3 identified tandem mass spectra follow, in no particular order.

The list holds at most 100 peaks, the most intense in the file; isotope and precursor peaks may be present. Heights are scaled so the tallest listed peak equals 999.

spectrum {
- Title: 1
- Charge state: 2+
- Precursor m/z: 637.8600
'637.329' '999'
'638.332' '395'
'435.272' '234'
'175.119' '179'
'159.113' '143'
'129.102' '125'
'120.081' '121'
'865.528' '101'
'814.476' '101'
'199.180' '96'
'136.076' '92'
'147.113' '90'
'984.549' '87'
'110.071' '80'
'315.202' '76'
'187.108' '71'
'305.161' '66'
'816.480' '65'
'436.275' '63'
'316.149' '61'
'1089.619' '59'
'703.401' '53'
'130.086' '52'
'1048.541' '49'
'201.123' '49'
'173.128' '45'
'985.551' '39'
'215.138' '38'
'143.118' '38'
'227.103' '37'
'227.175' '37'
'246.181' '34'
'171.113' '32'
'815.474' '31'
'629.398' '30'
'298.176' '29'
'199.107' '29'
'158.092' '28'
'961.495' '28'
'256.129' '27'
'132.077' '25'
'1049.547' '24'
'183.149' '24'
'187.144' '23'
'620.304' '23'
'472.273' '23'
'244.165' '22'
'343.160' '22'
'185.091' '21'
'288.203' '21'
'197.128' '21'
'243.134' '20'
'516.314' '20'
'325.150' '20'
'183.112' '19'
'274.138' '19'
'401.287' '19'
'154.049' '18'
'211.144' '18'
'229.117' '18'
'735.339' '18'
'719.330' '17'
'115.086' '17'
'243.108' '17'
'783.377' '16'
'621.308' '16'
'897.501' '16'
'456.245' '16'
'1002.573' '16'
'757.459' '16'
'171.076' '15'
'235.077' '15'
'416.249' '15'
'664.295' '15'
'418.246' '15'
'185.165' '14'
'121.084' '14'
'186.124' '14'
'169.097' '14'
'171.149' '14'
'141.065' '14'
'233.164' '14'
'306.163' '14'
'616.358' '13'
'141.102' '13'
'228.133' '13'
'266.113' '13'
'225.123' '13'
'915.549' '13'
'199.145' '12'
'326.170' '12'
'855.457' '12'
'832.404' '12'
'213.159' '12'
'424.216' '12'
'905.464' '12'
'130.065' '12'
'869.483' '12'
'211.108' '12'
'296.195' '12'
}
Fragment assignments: y1 +R at 175.119, y2 +L at 288.203, y3 +L at 401.287, y4 +D at 516.314, y5 +L at 629.398, y5^2 at 315.202, y6 +Q at 757.459, y7 +G at 814.476, y9 +SM(+15.99) at 1048.541, b2 +LL at 227.175, y1-NH3 at 158.092, y9-CH4SO at 984.549, b3-H2O at 296.195, a2 at 199.180, y7 M+1 at 815.474, y9-CH4SO M+1 at 985.551, y9 M+1 at 1049.547
Proposed peptide: LLSM(+15.99)GQLDLLR
P(correct): 99%
Elemental formula: C55H99N15O17S; Bond coverage: 8 of 10

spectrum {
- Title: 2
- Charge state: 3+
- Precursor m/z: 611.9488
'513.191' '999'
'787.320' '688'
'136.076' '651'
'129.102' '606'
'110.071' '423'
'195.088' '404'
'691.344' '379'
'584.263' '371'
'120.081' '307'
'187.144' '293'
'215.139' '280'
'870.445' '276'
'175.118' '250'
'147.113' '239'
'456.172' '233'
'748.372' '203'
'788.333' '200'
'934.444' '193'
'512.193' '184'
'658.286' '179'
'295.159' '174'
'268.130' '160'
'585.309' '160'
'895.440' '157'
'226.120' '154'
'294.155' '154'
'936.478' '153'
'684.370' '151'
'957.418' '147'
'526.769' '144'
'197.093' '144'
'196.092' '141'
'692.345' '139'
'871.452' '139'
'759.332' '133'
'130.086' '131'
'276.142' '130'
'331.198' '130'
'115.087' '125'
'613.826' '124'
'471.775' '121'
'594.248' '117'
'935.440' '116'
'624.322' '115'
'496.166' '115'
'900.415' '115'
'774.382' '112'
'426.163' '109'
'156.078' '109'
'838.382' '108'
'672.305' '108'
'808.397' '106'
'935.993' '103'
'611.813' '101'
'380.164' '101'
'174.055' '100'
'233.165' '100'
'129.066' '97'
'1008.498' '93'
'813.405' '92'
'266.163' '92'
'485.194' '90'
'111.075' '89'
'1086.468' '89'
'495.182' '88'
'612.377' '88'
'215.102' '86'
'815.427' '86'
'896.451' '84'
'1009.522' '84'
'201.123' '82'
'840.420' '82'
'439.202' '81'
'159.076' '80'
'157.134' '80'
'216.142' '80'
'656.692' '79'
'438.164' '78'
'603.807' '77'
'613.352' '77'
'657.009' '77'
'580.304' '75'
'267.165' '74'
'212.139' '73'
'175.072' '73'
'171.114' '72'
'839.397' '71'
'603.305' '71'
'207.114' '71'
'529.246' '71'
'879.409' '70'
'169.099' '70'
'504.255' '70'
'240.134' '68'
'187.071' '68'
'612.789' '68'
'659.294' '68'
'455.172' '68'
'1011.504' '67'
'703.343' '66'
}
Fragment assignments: y1 +K at 147.113, y4 +YM(+15.99)K at 585.309, y5 +Y at 748.372, y6^2 +E at 439.202, y7 +G at 934.444, b4 at 529.246, b5 +E at 658.286, b6 +E at 787.320, b7 +L at 900.415, b8 +G at 957.418, b9 +E at 1086.468, y1-H2O at 129.102, y1-NH3 at 130.086, y5-CH4SO at 684.370, a6 at 759.332, immonium Y at 136.076, b5 M+1 at 659.294, y7 M+1 at 935.440
Proposed peptide: DQREEELGEYYM(+15.99)KK
P(correct): 99%
Elemental formula: C78H120N20O29S; Bond coverage: 8 of 13

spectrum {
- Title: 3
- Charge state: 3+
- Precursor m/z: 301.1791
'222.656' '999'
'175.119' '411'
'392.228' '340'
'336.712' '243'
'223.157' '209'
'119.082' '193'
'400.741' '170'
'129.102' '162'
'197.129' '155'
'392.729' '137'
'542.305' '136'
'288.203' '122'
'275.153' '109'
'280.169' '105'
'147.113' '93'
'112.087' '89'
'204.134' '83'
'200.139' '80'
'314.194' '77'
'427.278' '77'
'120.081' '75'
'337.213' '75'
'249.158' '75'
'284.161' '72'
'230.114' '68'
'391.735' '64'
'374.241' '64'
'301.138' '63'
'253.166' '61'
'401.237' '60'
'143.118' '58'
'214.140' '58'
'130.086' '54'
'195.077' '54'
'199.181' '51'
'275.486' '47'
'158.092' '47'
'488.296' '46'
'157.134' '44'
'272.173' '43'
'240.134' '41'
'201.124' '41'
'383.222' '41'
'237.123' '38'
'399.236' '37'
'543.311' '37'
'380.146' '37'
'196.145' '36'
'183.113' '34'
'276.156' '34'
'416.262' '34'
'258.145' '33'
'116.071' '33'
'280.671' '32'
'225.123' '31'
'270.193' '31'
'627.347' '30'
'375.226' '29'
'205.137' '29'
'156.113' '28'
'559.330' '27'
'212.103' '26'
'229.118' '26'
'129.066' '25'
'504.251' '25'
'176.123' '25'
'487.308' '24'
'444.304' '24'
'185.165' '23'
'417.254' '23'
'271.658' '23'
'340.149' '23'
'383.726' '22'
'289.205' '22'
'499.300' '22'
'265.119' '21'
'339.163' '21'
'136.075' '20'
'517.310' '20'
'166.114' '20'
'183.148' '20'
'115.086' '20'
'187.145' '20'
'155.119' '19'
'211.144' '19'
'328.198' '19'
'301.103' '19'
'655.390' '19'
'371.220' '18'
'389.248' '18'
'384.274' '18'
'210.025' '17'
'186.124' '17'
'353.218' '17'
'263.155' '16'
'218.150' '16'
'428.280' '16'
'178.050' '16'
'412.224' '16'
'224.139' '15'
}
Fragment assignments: y1 +R at 175.119, y2^2 +R at 166.114, y3 +L at 444.304, y3^2 at 222.656, y4 +D at 559.330, y4^2 at 280.169, y5^2 +L at 336.712, y6^2 +Q at 400.741, b2 +TQ at 230.114, y1-NH3 at 158.092, y2-NH3 at 314.194, y3-NH3 at 427.278, y3-NH3^2 at 214.140, y4-NH3 at 542.305, y4-NH3^2 at 271.658, y5-NH3 at 655.390, y5-NH3^2 at 328.198, y6-H2O^2 at 391.735, y6-NH3^2 at 392.228, b2-H2O at 212.103, int. LD-CO at 201.124, int. LD at 229.118, int. LR at 270.193, immonium R-NH3 at 112.087, y1 M+1 at 176.123, y3^2 M+1 at 223.157, y4^2 M+1 at 280.671, y5^2 M+1 at 337.213, y6-NH3^2 M+1 at 392.729, y3-NH3 M+1 at 428.280, y4-NH3 M+1 at 543.311
Proposed peptide: TQLDLRR
P(correct): 99%
Elemental formula: C37H68N14O12; Bond coverage: 6 of 6

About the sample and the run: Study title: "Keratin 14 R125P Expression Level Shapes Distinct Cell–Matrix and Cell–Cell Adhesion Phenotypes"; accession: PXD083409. Derived from Homo sapiens. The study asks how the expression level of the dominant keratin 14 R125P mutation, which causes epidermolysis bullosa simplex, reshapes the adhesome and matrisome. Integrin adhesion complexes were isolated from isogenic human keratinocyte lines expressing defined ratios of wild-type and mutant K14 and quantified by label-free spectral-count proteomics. Cells grown 72 h, crosslinked with DTBP, lysed in RIPA, cell bodies washed off, adhesion complexes scraped, acetone-precipitated, in-gel trypsin digested; nanoLC-MS/MS (UltiMate 3000, Q Exactive HF, 60 min gradient), Mascot/Scaffold spectral counting. Recorded for this sample: material: integrin adhesion complexes from keratinocytes; time: 72 h culture; extract: DTBP-crosslinked integrin adhesion complex isolation, in-gel trypsin digestion. Enzyme: trypsin. MS used: Q Exactive HF.